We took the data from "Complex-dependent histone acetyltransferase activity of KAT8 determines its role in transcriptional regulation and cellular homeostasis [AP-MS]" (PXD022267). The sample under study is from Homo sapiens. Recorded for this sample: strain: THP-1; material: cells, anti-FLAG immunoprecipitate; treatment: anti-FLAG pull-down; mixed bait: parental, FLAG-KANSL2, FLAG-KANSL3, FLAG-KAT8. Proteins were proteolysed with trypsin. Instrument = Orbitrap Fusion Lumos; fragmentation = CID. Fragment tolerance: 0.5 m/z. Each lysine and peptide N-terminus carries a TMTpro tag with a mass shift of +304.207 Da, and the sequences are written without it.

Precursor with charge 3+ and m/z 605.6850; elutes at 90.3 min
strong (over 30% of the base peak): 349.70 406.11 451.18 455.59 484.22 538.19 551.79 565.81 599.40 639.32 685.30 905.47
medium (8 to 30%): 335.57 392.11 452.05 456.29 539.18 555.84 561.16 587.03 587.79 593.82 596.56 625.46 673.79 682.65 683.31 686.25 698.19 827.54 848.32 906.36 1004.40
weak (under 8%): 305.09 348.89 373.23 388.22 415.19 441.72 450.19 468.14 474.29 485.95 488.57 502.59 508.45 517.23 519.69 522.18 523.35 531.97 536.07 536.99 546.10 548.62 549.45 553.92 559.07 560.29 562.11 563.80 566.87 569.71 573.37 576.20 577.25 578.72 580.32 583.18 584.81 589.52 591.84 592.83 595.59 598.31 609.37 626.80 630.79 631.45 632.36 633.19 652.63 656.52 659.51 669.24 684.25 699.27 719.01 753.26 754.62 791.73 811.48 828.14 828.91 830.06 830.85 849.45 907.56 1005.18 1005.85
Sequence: QGAHIVGYFSK
Match confidence: firm
Calculated monoisotopic mass: 1814.0336 Da
Bonds covered: 8 of 10
From protein: Histone acetyltransferase KAT8 (KAT8, Q9H7Z6)
Species: Homo sapiens
Measured neutral mass: 1814.033 Da
Fragment assignments:
| m/z | ion |
|---|---|
| 349.70 | b4++ |
| 406.11 | b5++ |
| 451.18 | y1 |
| 452.05 | y1 isotope |
| 455.59 | b6++ |
| 484.22 | b7++ |
| 538.19 | y2 |
| 539.18 | y2 isotope |
| 561.16 | b3 |
| 562.11 | b3 isotope |
| 565.81 | b8++ |
| 639.32 | b9++ |
| 673.79 | b10-H2O++ |
| 682.65 | b10++ or y10-H2O++ |
| 685.30 | y3 |
| 686.25 | y3 isotope |
| 698.19 | b4 |
| 699.27 | b4 isotope |
| 848.32 | y4 |
| 849.45 | y4 isotope |
| 905.47 | y5 |
| 906.36 | y5 isotope |
| 1004.40 | y6 |